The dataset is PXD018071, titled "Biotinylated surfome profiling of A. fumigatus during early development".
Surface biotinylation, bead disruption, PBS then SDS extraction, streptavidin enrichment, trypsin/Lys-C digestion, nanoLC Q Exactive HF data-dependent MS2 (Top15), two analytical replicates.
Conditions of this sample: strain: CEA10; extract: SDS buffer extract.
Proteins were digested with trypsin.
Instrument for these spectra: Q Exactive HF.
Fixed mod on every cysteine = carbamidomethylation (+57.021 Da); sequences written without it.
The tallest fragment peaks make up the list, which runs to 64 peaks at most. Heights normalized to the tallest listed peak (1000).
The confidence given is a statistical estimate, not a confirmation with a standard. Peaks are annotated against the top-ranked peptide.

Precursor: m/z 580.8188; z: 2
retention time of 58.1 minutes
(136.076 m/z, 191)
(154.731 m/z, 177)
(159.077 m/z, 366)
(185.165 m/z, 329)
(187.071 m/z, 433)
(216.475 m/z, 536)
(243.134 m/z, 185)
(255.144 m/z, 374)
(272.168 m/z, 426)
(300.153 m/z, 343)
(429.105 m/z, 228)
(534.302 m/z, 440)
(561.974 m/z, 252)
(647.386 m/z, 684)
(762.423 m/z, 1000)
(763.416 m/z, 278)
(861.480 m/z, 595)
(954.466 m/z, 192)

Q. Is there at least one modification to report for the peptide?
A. No.

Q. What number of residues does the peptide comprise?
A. Its length is 10 residues.

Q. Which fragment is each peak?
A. 272.168 y2; 534.302 y4; 647.386 y5; 762.423 y6; 861.480 y7; 187.071 b2; 300.153 b3; 255.144 y2-NH3; 159.077 a2; 243.134 internal EI; 136.076 Y immonium

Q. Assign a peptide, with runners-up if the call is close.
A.
1. GEIVDLYVPR: 0.99

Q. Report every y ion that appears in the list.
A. y2, y4, y5, y6 and y7.

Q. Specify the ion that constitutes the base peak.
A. The ion observed at m/z 762.423 is y6. It represents the last 6 residues (DLYVPR), charge 1+.

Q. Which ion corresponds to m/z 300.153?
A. The ion b3 gives the peak at m/z 300.153; it corresponds to the first 3 residues (GEI), charge 1+.

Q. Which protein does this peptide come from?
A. Small ribosomal subunit protein eS21 (rps21, Q4WI01), residues 6 to 15.